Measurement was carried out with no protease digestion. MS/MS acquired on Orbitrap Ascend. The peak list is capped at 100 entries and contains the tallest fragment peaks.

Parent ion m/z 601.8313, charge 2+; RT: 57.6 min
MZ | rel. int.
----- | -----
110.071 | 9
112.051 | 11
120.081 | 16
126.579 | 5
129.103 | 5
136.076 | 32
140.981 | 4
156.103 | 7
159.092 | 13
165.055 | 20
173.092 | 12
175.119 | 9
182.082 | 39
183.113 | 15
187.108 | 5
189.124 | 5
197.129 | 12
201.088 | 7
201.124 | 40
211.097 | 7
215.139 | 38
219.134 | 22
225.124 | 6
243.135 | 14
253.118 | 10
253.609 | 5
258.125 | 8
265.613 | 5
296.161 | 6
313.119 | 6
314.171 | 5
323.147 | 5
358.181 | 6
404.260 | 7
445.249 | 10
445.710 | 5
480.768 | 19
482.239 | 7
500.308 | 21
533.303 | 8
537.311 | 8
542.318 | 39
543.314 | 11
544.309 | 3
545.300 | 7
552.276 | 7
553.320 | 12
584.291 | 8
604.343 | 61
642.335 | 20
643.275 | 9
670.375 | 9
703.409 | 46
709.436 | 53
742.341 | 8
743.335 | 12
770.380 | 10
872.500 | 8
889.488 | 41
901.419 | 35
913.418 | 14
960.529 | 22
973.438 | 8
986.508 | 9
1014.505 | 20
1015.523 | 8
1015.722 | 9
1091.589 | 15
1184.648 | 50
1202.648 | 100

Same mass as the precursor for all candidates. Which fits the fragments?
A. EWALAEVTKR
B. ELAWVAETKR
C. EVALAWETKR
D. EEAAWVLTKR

B, namely ELAWVAETKR.

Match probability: 0.99
Ions assigned: imm(W) at 159.092, y1 at 175.119, a2 at 215.139, b2-H2O at 225.124, b2 at 243.135, b3-H2O at 296.161, b3 at 314.171, y3 at 404.260, y7++ at 445.249, y8++ at 480.768, b4-H2O at 482.239, y4 at 533.303, y9++ at 537.311, y5 at 604.343, y6 at 703.409, y7 at 889.488, y8 at 960.529, parent at 1202.648